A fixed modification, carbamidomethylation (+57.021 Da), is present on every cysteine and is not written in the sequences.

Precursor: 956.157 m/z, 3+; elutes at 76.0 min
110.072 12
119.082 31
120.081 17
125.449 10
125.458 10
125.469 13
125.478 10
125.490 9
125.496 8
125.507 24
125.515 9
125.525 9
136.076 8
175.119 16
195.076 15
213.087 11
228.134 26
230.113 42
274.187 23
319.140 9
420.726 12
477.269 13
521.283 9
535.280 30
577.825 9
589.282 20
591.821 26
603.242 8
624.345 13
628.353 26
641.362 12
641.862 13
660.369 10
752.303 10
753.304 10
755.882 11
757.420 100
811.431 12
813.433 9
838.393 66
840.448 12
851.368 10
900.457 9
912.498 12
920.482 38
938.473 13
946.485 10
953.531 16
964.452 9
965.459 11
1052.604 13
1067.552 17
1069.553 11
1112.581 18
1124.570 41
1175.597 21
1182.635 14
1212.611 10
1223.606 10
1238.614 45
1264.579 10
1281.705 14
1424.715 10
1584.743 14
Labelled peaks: [(175.12, "y1 +R"), (274.19, "y2 +V"), (660.37, "y6"), (757.42, "y7 +P"), (920.48, "y8 +Y"), (1067.55, "y9 +F"), (1124.57, "y10 +G"), (1238.61, "y11 +N"), (1424.72, "y13 +SV"), (1584.74, "y14 +C"), (230.11, "b2 +TQ"), (1069.55, "b9"), (535.28, "b9++"), (1182.64, "b10 +L"), (591.82, "b10++"), (1281.71, "b11 +V"), (641.36, "b11++"), (946.49, "y17-H2O++"), (213.09, "b2-NH3"), (755.88, "b13-H2O++"), (1223.61, "b22-NH3++"), (228.13, "int(NL)"), (319.14, "int(NGF)"), (110.07, "H immonium"), (120.08, "F immonium"), (136.08, "Y immonium"), (641.86, "b11++ M+1")]
Best candidate: TQPLQHHNLLVCSVNGFYPGSIEVR with an M+1 precursor - very likely
Formula: C127H197N37O37S
Matched intensity: 53%
Bonds covered: 13 of 24
Neutral mass: 2865.449 Da (M+1 peak)
Residues the ladder does not order: T1-Q2, P3-L9, S13-V14, G20-E23

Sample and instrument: Derived from Homo sapiens. Sample conditions: material: Burkitt lymphoma cells; extract: whole proteome; method: Q Exactive LC-MS/MS. Protease for the digest: trypsin. Peptide fragmentation: HCD.